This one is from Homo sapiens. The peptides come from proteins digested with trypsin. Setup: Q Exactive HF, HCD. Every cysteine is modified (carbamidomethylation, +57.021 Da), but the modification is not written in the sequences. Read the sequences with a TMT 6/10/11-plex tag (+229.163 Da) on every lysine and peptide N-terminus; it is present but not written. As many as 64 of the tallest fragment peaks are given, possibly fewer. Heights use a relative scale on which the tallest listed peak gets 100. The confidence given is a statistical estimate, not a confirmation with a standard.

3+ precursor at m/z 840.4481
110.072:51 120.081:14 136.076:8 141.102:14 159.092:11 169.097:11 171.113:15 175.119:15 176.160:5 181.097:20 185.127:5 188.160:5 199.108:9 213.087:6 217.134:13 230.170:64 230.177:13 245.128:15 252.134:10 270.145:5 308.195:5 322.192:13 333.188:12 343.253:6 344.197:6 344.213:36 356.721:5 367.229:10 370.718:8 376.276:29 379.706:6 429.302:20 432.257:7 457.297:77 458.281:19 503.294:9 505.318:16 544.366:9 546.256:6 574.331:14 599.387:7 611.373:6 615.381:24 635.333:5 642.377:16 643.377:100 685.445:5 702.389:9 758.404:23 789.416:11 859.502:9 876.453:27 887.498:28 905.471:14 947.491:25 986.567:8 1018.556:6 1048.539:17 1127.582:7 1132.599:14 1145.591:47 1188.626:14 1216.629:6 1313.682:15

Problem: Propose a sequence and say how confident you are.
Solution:
#1 HYLDFINHYANLFHEK - 0.99

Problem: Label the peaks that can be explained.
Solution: imm(H) 110.072; imm(F) 120.081; imm(Y) 136.076; intact tag 230.170; b3++ 322.192; b1 367.229; y1 376.276; b4++ 379.706; y2 505.318; a3 615.381; b8++ 635.333; y3 642.377; b3 643.377; b4 758.404; b5 905.471; b6 1018.556; b7 1132.599

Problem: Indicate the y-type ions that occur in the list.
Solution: y1, y2 and y3.

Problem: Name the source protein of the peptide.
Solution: Cytoplasmic dynein 1 heavy chain 1 (DYNC1H1, Q14204), residues 3175 to 3190.

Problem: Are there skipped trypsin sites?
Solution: No site was missed.

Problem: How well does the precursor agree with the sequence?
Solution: Calculation gives m/z 840.4460, hence an error of +2.4 ppm.